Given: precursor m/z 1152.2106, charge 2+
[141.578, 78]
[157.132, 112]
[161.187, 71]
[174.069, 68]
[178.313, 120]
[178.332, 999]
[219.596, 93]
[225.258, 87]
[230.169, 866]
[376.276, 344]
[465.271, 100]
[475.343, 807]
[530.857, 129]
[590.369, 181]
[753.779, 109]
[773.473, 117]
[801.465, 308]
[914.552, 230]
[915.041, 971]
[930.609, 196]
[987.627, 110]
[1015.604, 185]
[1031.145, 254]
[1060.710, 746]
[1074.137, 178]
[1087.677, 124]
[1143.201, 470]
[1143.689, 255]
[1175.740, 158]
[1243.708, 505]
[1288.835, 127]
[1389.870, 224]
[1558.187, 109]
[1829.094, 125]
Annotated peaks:
y1+ +K(tmt) 376.276
y2+ +V 475.343
y3+ +D 590.369
y5+ +K(tmt)L 1060.710
y6+ +D 1175.740
y7+ +L 1288.835
y8+ +T 1389.870
y10++ +K(tmt)L 930.609
y11++ +N 987.627
y12++ +S 1031.145
y13++ +L 1087.677
b5+ 801.465
b6+ +L 914.552
b7+ +T 1015.604
b9+ +LD 1243.708
b12+ +K(tmt)LD 1829.094
b12++ 915.041
a5+ 773.473
parent-H2O++ 1143.201
parent-NH3++ 1143.689
tag ion 230.169
Potential peptides:
1. (ac)-SLSNK(tmt)LTLDK(tmt)LDVK(tmt) 0.99
Modified residues: acetylation on the N-terminus, a TMT 6/10/11-plex tag on K5, a TMT 6/10/11-plex tag on K10 and a TMT 6/10/11-plex tag on K14
Molecular formula: C95[13C]12H186N21[15N]3O30
Mass error: -0.6 ppm
Share of listed intensity explained: 76%
Bonds covered: 12 of 13
From protein: Phosphoglycerate kinase 1 (PGK1, P00558)
Protein's organism: Homo sapiens

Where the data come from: Material from Homo sapiens was analysed. Sample details: material: cultured cells. Proteolytic enzyme: trypsin. Instrument = Orbitrap Fusion Lumos; fragmentation = HCD.